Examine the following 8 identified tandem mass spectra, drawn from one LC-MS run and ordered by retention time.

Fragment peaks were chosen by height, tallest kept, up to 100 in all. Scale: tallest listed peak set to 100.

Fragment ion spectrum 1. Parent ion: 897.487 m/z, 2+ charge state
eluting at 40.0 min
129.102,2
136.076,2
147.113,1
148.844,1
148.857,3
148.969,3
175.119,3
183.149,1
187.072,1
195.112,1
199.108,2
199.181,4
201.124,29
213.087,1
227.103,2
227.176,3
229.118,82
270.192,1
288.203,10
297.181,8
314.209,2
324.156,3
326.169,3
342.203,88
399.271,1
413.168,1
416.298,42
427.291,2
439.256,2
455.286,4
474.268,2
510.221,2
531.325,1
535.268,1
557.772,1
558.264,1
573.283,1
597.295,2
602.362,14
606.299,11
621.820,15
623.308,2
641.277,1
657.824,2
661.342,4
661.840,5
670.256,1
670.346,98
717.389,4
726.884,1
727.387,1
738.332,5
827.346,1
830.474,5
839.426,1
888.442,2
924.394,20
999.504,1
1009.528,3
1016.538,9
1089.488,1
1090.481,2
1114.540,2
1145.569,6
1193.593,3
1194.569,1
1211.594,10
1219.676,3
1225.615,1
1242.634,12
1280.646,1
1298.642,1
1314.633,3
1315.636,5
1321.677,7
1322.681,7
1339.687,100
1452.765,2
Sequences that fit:
#1 DILIPPEGELDADLRK (confident, 99%)
Theoretical neutral mass: 1792.9571 Da; Residues whose order the peaks leave open: D1-I2, G8-E9, L14-R15
Labelled peaks: 1339.687: y12; 670.346: y12^2; 342.203: b3; 229.118: b2; 416.298: y3; 201.124: a2; 621.820: y11^2; 602.362: y5; 1242.634: y11; 1016.538: y9; 1322.681: y12-18+i; 1321.677: y12-18; 1145.569: y10; 830.474: y7; 661.840: y12-17^2; 455.286: b4; 717.389: y6; 661.342: y12-18^2; 199.181: IL-28 internal; 227.176: IL internal; 324.156: PPE internal; 510.221: PPEGE internal; 1452.765: y13; 427.291: a4; 314.209: a3; 227.103: PE internal; 199.108: PE-28 internal; 129.102: y1-18; 413.168: PEGE internal; 195.112: PP internal; 531.325: y4; 727.387: y13^2+i; 187.072: EG internal; 999.504: y9-17; 270.192: LR internal; 726.884: y13^2; 147.113: y1; 399.271: y3-17; 1225.615: y11-17; 641.277: PEGELD internal

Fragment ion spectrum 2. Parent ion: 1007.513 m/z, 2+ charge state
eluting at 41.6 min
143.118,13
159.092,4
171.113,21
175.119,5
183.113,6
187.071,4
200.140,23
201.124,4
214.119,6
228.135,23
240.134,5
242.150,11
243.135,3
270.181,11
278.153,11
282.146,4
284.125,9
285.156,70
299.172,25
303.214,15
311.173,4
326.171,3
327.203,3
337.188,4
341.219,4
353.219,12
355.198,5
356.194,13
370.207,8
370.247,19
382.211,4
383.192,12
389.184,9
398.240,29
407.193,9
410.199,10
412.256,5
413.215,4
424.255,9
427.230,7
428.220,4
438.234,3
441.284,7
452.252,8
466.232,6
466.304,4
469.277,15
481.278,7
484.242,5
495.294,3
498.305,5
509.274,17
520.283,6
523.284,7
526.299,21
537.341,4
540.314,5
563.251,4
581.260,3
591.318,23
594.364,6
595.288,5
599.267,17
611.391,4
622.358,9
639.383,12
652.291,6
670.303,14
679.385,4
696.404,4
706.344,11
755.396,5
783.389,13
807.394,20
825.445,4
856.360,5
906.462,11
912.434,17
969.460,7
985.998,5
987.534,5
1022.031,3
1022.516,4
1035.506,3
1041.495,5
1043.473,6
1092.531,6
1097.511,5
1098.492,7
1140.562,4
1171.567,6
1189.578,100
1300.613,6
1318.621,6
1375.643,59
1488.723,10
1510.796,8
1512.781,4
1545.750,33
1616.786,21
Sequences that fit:
#1 AVNIAGIGEPGEVTDAIEMK (confident, 99%)
Theoretical neutral mass: 2013.0089 Da; Residues whose order the peaks leave open: A1-V2, M19-K20
Labelled peaks: 1189.578: y11; 285.156: b3; 1375.643: y13; 1545.750: y15; 398.240: b4; 299.172: NIA internal; 228.135: NI internal; 591.318: y5; 200.140: NI-28 internal; 526.299: b6; 171.113: b2; 1616.786: y16; 807.394: y7; 370.247: a4; 509.274: b6-17; 599.267: PGEVTD internal; 469.277: b5; 143.118: a2; 356.194: NIAG internal; 383.192: PGEV internal; 639.383: b7; 906.462: y8; 706.344: y6; 242.150: IAG internal; 278.153: y2; 1488.723: y14; 284.125: GEP internal; 622.358: b7-17; 389.184: y3-18; 407.193: y3; 452.252: b5-17; 441.284: a5; 214.119: VN internal; 1171.567: y11-18; 1092.531: y10; 1318.621: y12; 183.113: VT-18 internal; 520.283: y4; 1300.613: y12-18; 484.242: PGEVT internal; 595.288: y11^2; 498.305: a6; 825.445: b9; 611.391: a7; 696.404: b8; 201.124: VT internal; 187.071: GE internal; 679.385: b8-17; 243.135: IE internal; 327.203: VNI internal; 1035.506: y9

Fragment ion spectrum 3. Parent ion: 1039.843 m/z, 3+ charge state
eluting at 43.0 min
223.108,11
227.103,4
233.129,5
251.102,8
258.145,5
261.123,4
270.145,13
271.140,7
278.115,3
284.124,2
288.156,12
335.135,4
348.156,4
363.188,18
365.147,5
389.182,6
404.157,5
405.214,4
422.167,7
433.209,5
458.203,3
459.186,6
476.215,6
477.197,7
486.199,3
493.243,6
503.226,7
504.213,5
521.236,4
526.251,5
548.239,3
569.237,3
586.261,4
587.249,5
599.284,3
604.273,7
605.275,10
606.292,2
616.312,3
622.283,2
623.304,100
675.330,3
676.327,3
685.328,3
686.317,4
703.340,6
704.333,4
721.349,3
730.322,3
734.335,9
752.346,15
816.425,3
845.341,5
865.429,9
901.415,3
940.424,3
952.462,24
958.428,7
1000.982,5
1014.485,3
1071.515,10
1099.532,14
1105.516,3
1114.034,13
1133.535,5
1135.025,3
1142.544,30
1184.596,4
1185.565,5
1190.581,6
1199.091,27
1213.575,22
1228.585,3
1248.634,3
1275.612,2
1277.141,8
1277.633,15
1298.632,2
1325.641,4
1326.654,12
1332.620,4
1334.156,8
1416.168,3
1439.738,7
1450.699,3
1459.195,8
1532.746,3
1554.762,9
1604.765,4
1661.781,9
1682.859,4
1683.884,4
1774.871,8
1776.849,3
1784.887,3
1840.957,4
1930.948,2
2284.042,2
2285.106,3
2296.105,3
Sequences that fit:
#1 TVSYNGVLGPEC(+57.02)GTKDLLNFSLEPYSEK (confident, 99%)
Theoretical neutral mass: 3116.5012 Da; Species: Sus scrofa; Residues whose order the peaks leave open: T1-V2, P10-E11, G13-T14, S26-K28
Labelled peaks: 623.304: y5; 1142.544: y20^2; 1199.091: y21^2; 952.462: y8; 1213.575: y10; 363.188: y3; 752.346: y6; 1277.633: y23^2+i; 1099.532: y9; 1114.034: y19^2; 270.145: b3-18; 288.156: b3; 1326.654: y11; 223.108: SY-28 internal; 865.429: y7; 734.335: y6-18; 1554.762: y13; 1277.141: y23^2; 1459.195: y26^2; 1334.156: y24^2; 251.102: SY internal; 477.197: EPYS internal; 271.140: NGV internal; 422.167: SYNG internal; 1439.738: y12; 604.273: b6-18; 1190.581: y21-17^2; 703.340: b7-18; 365.147: SYN internal; 526.251: y4; 1133.535: y20-18^2; 433.209: b4-18; 258.145: y2-18; 1000.982: y17^2; 233.129: PY-28 internal; 348.156: PYS internal; 1840.957: y16; 704.333: b7-17; 1325.641: y24-17^2; 261.123: PY internal; 227.103: PE internal; 335.135: YNG internal; 1682.859: y14; 1248.634: y22^2; 816.425: b8-18; 1450.699: y26-17^2; 1105.516: y19-17^2; 548.239: b5-17; 278.115: YN internal; 721.349: b7; 622.283: b6; 284.124: GPE internal

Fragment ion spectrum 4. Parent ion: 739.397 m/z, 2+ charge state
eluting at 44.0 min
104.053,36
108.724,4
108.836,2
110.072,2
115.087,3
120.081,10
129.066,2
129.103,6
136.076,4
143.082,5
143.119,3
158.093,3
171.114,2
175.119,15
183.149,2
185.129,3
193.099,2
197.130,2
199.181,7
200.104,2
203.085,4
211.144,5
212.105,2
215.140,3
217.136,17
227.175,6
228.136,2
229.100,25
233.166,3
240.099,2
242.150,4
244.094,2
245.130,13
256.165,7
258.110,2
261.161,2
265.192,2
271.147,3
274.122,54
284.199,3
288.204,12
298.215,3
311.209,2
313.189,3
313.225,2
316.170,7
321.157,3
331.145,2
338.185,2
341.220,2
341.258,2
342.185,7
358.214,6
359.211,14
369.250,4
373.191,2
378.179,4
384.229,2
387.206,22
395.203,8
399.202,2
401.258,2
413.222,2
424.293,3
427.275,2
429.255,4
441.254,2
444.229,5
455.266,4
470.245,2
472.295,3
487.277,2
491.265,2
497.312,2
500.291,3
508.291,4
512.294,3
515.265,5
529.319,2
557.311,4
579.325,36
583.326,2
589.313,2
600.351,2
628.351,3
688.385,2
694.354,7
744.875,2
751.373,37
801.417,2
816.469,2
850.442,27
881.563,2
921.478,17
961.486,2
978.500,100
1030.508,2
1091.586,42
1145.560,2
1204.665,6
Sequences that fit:
#1 AAMLLGAVGDALGYR (confident, 99%)
Theoretical neutral mass: 1476.7759 Da; Species: Sus scrofa; Residues whose order the peaks leave open: none
Labelled peaks: 978.500: y10; 274.122: b3; 1091.586: y11; 751.373: y7; 104.053: Imm-M; 579.325: y5; 850.442: y8; 387.206: b4; 217.136: ML-28 internal; 921.478: y9; 175.119: y1; 359.211: a4; 245.130: ML internal; 395.203: y3; 316.170: AML internal; 199.181: LL-28 internal; 694.354: y6; 358.214: MLL internal; 1204.665: y12; 227.175: LL internal; 143.082: b2; 242.150: LGA internal; 203.085: AM internal; 136.076: Imm-Y; 508.291: y4; 429.255: AMLL internal; 557.311: b6; 378.179: y3-17; 158.093: y1-17; 628.351: b7; 143.119: LG-28 internal; 115.087: a2; 472.295: a5; 185.129: AL internal; 500.291: b5; 284.199: LLG internal; 321.157: y2-17; 338.185: y2; 228.136: GAV internal; 171.114: LG internal; 600.351: a7; 244.094: GDA internal; 529.319: a6; 341.220: LGAV internal; 491.265: y4-17; 129.066: GA internal

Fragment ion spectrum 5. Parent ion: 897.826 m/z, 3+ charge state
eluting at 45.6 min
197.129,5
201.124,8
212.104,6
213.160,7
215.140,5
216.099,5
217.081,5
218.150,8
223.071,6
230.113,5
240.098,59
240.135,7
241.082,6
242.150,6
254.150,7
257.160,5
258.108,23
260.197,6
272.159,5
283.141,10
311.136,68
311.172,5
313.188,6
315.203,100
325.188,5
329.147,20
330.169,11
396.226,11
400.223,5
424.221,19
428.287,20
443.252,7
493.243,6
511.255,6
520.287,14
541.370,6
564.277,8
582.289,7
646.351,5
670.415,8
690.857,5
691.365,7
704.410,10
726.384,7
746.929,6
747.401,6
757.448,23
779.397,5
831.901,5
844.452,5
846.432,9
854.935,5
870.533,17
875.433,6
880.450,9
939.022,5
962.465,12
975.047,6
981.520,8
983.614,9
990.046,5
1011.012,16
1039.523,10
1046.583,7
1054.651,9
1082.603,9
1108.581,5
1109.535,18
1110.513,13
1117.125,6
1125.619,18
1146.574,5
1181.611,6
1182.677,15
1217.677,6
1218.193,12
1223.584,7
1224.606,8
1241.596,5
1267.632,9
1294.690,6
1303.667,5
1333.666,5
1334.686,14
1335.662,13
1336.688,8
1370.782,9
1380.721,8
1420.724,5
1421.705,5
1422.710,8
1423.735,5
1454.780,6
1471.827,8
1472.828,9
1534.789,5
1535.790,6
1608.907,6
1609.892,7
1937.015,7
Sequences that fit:
#1 EQALSALQLEHTSTQALLSELLPAK (confident, 99%)
Theoretical neutral mass: 2690.4491 Da; Species: Sus scrofa; Residues whose order the peaks leave open: E1-Q2, S5-A6, Q8-E10, S13-Q15, A24-K25
Labelled peaks: 315.203: y3; 311.136: b3-18; 240.098: b2-18; 757.448: y7; 258.108: b2; 428.287: y4; 329.147: b3; 424.221: b4-18; 1125.619: y21^2; 870.533: y8; 1472.828: y14+i; 1054.651: y10; 983.614: y9; 1370.782: y13; 201.124: y2-17; 218.150: y2; 981.520: y18-17^2; 670.415: y6; 1471.827: y14; 582.289: b6-18; 254.150: ALS-18 internal; 1046.583: y19^2; 443.252: LLSE internal; 313.188: QAL internal; 1117.125: y21-17^2; 1217.677: y23^2; 511.255: b5-18; 242.150: LQ internal; 1608.907: y15; 541.370: y5; 241.082: b2-17; 272.159: ALS internal; 230.113: a2; 990.046: y18^2; 400.223: QALS internal; 1303.667: b12-18; 854.935: b16^2; 217.081: SE internal

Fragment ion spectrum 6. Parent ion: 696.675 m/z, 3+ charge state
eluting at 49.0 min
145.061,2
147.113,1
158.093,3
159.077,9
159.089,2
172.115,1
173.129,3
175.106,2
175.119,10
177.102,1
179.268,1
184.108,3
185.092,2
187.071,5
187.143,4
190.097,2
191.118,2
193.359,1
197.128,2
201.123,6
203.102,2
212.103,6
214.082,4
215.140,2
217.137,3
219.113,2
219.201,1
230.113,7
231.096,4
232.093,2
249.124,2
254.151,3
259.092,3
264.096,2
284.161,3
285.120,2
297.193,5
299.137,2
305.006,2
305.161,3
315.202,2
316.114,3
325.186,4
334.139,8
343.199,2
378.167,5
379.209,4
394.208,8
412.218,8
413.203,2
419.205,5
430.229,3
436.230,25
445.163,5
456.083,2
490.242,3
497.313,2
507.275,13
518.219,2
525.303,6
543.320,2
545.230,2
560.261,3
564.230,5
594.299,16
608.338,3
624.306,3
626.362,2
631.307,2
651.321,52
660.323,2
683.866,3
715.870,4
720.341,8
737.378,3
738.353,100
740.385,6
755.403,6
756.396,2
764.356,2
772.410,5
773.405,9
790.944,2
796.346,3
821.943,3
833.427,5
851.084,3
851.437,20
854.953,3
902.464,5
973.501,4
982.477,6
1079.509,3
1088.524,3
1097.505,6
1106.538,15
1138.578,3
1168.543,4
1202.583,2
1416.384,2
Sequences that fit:
#1 AGTLSITEFADMLSGSAGGFR (confident, 99%)
Theoretical neutral mass: 2086.9994 Da; Residues whose order the peaks leave open: A1-T3, T7-E8, S16-A17, G19-F20
Labelled peaks: 738.353: y8; 651.321: y7; 436.230: y4; 851.437: y9; 594.299: y6; 1106.538: b11; 175.119: y1; 773.405: b8; 159.077: GT internal; 412.218: b5-18; 334.139: FAD internal; 720.341: y8-18; 230.113: b3; 525.303: b6-18; 212.103: b3-18; 982.477: y10; 201.123: LS internal; 1097.505: y11; 419.205: y4-17; 187.071: AD internal; 902.464: b9-18; 833.427: y9-18; 378.167: TEF internal; 973.501: b10-18; 325.186: b4-18; 1168.543: y12; 214.082: SGS-18 internal; 187.143: TL-28 internal; 231.096: TE internal; 379.209: y3; 1088.524: b11-18; 305.161: y2-17; 173.129: LS-28 internal; 430.229: b5; 490.242: y5-17; 158.093: y1-17; 764.356: y15-18^2; 543.320: b6; 197.128: TL-18 internal; 219.113: FA internal; 315.202: a4; 203.102: TE-28 internal; 343.199: b4; 191.118: FA-28 internal; 145.061: SG internal; 215.140: TL internal; 232.093: SGS internal

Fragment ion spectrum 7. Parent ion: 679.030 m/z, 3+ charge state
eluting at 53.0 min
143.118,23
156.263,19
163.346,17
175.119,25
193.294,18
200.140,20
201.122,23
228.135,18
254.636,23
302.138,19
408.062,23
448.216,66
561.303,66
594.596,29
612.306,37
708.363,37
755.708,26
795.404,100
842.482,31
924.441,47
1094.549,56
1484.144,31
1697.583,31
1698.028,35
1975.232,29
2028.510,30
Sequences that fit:
#1 VTNLSDIVVGLESFIGSER (probable, 90%)
Theoretical neutral mass: 2034.0633 Da; Residues whose order the peaks leave open: V1-T2, N3-V9, G10-L11, G16-E18
Labelled peaks: 795.404: y7; 561.303: y5; 448.216: y4; 1094.549: y10; 924.441: y8; 708.363: y6; 612.306: b6-18; 175.119: y1; 201.122: b2; 200.140: NL-28 internal; 228.135: NL internal

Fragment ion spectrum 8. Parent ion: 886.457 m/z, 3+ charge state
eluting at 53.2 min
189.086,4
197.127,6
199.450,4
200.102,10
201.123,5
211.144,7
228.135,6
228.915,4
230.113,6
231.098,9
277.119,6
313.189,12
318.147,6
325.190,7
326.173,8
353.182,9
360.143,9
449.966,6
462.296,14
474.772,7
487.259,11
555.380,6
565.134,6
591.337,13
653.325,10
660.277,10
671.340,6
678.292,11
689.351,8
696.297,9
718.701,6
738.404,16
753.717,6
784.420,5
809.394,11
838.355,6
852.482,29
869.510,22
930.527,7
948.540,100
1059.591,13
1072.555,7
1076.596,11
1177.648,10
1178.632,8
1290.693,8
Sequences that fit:
#1 STFC(+57.02)SIIAQLTEETQPLFETTLK (probable, 90%)
Theoretical neutral mass: 2656.3306 Da; Species: Sus scrofa; Residues whose order the peaks leave open: S1-T2, F3-I6, A8-E13, P16-L17, T20-K23
Labelled peaks: 948.540: y8; 738.404: y6; 462.296: y4; 591.337: y5; 1059.591: y9-17; 313.189: IAQ internal; 678.292: b6-18; 1076.596: y9; 809.394: b7; 487.259: PLFE internal; 200.102: AQ internal; 1177.648: y10; 360.143: TEE internal; 696.297: b6; 231.098: TE internal; 689.351: PLFETT internal; 474.772: y8^2; 930.527: y8-18; 211.144: PL internal; 230.113: TQ internal; 318.147: b3-18; 277.119: FE internal; 201.123: SI internal; 189.086: b2

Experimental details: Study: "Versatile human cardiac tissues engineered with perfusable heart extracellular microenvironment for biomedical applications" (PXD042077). The analysed material came from Sus scrofa domesticus. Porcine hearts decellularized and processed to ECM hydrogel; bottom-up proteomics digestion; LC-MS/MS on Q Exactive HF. Digestion enzyme: trypsin. Mass spectrometer Q Exactive HF, fragmentation HCD.